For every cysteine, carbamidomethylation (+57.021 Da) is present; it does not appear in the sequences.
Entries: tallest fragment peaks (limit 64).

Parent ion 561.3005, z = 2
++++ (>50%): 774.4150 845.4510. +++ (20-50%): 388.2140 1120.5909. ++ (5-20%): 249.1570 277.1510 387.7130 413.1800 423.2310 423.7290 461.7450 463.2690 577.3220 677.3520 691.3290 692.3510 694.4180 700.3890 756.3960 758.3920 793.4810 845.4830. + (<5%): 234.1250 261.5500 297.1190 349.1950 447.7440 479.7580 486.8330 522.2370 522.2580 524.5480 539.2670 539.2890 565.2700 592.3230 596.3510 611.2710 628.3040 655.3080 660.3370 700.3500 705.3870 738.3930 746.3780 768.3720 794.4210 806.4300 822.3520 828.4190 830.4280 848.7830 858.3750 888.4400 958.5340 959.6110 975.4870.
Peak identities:
y6 677.3520
y7 774.4150
y7^2 387.7130
y8 845.4510
y8^2 423.2310
y9 958.5340
b2 277.1510
b6 660.3370
b9 975.4870
y7-18 756.3960
y8-17 828.4190
a2 249.1570
internal PTNPFA 628.3040
Match: YLAPTNPFAK
P(correct): 0.98
Modifications: none | Chemical formula: C54H80N12O14 | Monoisotopic mass: 1120.5917 Da | Backbone bonds with an ion: 6 of 9 | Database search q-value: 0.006

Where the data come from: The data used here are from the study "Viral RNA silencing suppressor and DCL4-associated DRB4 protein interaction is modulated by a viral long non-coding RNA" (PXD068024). The sample was taken from Nicotiana benthamiana. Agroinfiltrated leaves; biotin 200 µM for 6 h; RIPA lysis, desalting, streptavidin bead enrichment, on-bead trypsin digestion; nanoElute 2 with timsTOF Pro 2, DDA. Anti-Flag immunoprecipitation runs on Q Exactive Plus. enzyme=trypsin.